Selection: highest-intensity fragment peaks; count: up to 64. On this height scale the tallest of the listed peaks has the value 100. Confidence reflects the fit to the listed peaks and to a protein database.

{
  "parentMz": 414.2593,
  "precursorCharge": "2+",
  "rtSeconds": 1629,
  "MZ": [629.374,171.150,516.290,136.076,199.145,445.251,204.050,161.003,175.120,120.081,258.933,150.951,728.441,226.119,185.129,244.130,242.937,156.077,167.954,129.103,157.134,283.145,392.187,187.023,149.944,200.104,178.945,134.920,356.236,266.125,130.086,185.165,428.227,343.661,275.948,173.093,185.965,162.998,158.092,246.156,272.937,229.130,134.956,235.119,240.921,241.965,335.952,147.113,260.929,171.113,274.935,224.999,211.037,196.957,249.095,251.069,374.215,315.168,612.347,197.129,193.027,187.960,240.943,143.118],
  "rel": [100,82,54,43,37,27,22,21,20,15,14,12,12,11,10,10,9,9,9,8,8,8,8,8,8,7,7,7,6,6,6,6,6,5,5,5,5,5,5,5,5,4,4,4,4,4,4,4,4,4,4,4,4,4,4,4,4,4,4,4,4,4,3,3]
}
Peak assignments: internal-LA-CO (157.134) | y1-NH3 (158.092) | a2 (171.150) | y1 (175.120) | internal-LA (185.129) | b2 (199.145) | internal-AQ (200.104) | y2-NH3 (229.130) | y2 (246.156) | y3 (374.215) | y4-NH3 (428.227) | y4 (445.251) | y5 (516.290) | y6-NH3 (612.347) | y6 (629.374) | y7 (728.441)
Assignment: VVLAAQAR
Match confidence: 99%
Precursor error: +1.9 ppm
Backbone bonds with an ion: 7 of 7
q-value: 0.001
Stretches of unproven order: none

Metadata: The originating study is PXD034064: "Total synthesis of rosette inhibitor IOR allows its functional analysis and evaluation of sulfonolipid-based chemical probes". Digestion protease: trypsin.